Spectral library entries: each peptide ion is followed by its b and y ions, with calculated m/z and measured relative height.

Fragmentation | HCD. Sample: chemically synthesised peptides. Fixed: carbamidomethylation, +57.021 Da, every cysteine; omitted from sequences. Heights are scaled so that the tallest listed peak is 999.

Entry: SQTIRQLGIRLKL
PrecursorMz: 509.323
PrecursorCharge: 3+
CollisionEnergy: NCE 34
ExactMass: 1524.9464
mz: [132.102, 187.144, 216.098, 260.197, 317.146, 499.293, 529.382, 548.869, 577.344, 586.331, 605.411, 655.935, 697.933, 699.488, 714.389, 719.964, 812.572, 940.630]
RelativeIntensity: [50, 20, 160, 20, 20, 20, 20, 70, 20, 20, 150, 999, 140, 130, 30, 60, 20, 20]
ion: ["y1", "y3++", "b2", "y2", "b3", "b9++", "y4", "y9++", "b10++", "b5", "y10++", "y11++", "b12++", "y6", "b6", "y12++", "y7", "y8"]

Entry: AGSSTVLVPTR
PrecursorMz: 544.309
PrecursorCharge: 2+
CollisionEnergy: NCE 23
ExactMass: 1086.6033
mz: [129.066, 216.098, 303.130, 373.219, 404.178, 436.764, 472.288, 480.280, 503.246, 585.372, 616.330, 684.440, 715.398, 785.488, 872.520, 959.552]
RelativeIntensity: [30, 80, 40, 789, 80, 20, 480, 20, 160, 999, 150, 430, 160, 260, 100, 30]
ion: ["b2", "b3", "b4", "y3", "b5", "y8++", "y4", "y9++", "b6", "y5", "b7", "y6", "b8", "y7", "y8", "y9"]

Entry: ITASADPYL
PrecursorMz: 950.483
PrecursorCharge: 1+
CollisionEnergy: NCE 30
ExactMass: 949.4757
mz: [132.102, 215.139, 295.165, 373.208, 392.218, 507.245, 559.272, 819.388]
RelativeIntensity: [30, 210, 310, 60, 999, 170, 250, 70]
ion: ["y1", "b2", "y2", "b4", "y3", "y4", "b6", "b8"]